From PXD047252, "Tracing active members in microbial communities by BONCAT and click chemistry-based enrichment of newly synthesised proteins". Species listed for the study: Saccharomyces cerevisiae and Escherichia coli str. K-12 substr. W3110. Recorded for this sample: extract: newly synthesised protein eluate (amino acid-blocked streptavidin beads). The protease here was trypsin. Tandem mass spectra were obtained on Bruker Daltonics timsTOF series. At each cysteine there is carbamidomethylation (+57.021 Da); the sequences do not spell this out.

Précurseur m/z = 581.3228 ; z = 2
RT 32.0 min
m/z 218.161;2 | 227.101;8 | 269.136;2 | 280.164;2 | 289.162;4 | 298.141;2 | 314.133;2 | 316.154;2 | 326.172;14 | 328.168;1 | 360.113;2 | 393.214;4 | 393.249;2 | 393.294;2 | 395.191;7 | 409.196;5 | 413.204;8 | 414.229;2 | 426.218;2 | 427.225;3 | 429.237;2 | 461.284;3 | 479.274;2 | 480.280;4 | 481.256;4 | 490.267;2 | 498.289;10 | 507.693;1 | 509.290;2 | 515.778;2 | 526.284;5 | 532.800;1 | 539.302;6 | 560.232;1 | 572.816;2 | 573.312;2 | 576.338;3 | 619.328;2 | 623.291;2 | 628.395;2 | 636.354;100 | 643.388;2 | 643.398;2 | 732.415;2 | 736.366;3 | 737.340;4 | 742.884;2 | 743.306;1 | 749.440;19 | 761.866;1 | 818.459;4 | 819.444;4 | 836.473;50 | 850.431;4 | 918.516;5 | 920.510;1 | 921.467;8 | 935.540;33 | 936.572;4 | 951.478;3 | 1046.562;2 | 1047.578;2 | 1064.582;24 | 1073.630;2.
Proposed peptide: PEVSLPLHGGR (prob. 99%)
Mods: none
Molecular formula: C51H84N16O15
Theoretical neutral mass: 1160.6302 Da
Precursor mass error: +0.7 ppm
Bonds covered: 8 of 10
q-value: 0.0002
From protein: D-3-phosphoglycerate dehydrogenase (serA, P0A9T2)
Position in protein: 328-338
Explained peaks:
m/z 636.35: y6+
m/z 836.47: y8+
m/z 935.54: y9+
m/z 1064.58: y10+
m/z 749.44: y7+
m/z 326.17: b3+
m/z 498.29: a5+
m/z 413.20: b4+
m/z 227.10: b2+
m/z 395.19: b4-H2O+
m/z 539.30: y5+
m/z 409.20: y4-NH3+
m/z 918.52: y9-NH3+
m/z 526.28: b5+
m/z 818.46: y8-H2O+
m/z 819.44: y8-NH3+
m/z 289.16: y3+
m/z 461.28: int(LPLH)
m/z 619.33: y6-NH3+
m/z 426.22: y4+
m/z 1047.58: y10-NH3+
m/z 732.42: y7-NH3+
m/z 573.31: precursor-NH3++ isotope
m/z 1046.56: y10-H2O+
m/z 572.82: precursor-NH3++
m/z 429.24: int(EVSL)
m/z 532.80: y10++